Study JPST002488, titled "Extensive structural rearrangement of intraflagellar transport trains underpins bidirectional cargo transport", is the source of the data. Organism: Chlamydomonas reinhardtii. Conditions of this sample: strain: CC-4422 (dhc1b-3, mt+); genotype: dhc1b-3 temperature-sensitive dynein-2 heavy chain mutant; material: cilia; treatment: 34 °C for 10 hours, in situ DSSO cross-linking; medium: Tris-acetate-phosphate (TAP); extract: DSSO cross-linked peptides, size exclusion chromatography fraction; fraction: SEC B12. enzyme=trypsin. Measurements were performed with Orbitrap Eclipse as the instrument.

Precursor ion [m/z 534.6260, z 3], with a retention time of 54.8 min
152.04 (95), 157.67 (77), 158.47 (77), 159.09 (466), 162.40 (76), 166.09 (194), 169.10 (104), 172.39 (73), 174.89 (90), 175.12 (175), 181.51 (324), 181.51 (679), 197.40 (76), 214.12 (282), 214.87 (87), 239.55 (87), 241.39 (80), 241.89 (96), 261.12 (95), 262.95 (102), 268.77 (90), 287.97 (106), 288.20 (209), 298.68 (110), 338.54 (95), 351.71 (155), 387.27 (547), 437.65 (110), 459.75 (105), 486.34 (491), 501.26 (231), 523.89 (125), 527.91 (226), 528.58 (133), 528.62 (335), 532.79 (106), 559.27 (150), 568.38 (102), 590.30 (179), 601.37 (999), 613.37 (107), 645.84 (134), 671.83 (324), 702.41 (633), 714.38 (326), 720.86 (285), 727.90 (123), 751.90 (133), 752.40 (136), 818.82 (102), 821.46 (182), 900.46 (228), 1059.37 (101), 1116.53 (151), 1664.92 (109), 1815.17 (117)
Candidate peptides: {"VNIKGSDWTDVVLR": "99%"}
Mods: none
Elemental formula: C71H116N20O22
Theoretical neutral mass: 1600.8573 Da
Mass error: -0.7 ppm
Share of listed intensity explained: 49%
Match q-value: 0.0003
Source protein: Uncharacterized protein (CHLRE_16g687300v5, A0A2K3CUL8)
Taxon: Chlamydomonas reinhardtii
Neutral mass: 1600.856 Da
Stretches of unproven order: I3-D7
Peak identities:
159.09 immonium W
175.12 y1
214.12 b2
288.20 y2
351.71 y6++
387.27 y3
486.34 y4
501.26 b9++
528.62 p-H2O+++
601.37 y5
702.41 y6
714.38 b7
751.90 y13++
752.40 y13++ 13C
900.46 b8
1116.53 b10